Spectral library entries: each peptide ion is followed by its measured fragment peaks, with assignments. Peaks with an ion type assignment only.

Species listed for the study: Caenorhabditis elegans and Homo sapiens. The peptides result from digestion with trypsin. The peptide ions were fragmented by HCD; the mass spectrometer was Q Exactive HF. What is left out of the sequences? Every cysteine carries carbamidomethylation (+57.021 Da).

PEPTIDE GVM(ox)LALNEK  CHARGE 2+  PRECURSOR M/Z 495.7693
86.097|1.00 L/I immonium
129.102|0.67 a2
72.082|0.41 V immonium
147.113|0.33 y1
84.081|0.26 K-NH3 immonium
130.086|0.22 y1-NH3
157.097|0.21 b2
84.045|0.14 E-H2O immonium
102.056|0.14 E immonium
574.322|0.11 y5
390.199|0.09 y3
304.133|0.09 b3
687.399|0.07 y6
503.284|0.07 y4
258.145|0.07 y2-H2O
87.056|0.07 N immonium
240.135|0.05 b3-CH4SO
770.442|0.05 y7-CH4SO
373.168|0.05 y3-NH3
276.156|0.04 y2
104.053|0.04 M immonium
101.108|0.03 K immonium
Confidence: firm, 99%

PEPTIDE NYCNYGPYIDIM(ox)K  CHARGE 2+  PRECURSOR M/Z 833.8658
250.119|1.00 a2
136.076|0.72 Y immonium
438.144|0.43 b3
133.043|0.38 C(cam) immonium
278.114|0.34 b2
522.260|0.31 y4
294.148|0.30 y2
129.103|0.28 y1-H2O
147.113|0.27 y1
888.484|0.27 y8-CH4SO
952.486|0.27 y8
489.235|0.21 internal PYID
458.260|0.21 y4-CH4SO
407.232|0.19 y3
895.456|0.17 y7
130.087|0.16 y1-NH3
831.462|0.16 y7-CH4SO
230.150|0.13 y2-CH4SO
1165.588|0.12 y10-CH4SO
635.344|0.11 y5
421.117|0.10 b3-NH3
1051.547|0.09 y9-CH4SO
1115.545|0.09 y9
318.145|0.09 internal YGP
1325.616|0.09 y11-CH4SO
1229.576|0.07 y10
343.234|0.07 y3-CH4SO
571.344|0.07 y5-CH4SO
448.232|0.07 y7²⁺
261.088|0.07 b2-NH3
715.253|0.07 b5
431.230|0.06 internal GPYI
276.138|0.06 y2-H2O
Confidence: firm, 99%